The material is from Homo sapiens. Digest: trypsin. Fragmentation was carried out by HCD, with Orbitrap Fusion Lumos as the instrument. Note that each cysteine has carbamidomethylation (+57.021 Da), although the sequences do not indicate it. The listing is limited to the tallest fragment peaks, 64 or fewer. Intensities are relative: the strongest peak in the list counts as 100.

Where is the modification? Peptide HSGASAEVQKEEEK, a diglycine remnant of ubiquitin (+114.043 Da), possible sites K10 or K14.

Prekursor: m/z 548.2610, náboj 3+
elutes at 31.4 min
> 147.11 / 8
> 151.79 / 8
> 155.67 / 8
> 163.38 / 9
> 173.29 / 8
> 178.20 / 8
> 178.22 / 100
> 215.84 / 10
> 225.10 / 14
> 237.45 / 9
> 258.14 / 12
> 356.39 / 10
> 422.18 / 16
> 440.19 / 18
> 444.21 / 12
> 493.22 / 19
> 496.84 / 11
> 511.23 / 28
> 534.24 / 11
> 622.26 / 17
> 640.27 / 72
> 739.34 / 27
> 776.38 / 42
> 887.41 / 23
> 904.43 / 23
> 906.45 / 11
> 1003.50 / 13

The evidence from y1 at 147.11 and y4 at 534.24 fits K10 and not K14. Modification site K10, peptide HSGASAEVQK(gg)EEEK.

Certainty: 99%
Fragment assignments: 147.11 -> y1; 225.10 -> b2; 258.14 -> y2-H2O; 422.18 -> b5-H2O; 440.19 -> b5; 444.21 -> y6-NH3^2; 493.22 -> b6-H2O; 511.23 -> b6; 534.24 -> y4; 622.26 -> b7-H2O; 640.27 -> b7; 739.34 -> b8; 776.38 -> y5; 887.41 -> y6-NH3; 904.43 -> y6; 1003.50 -> y7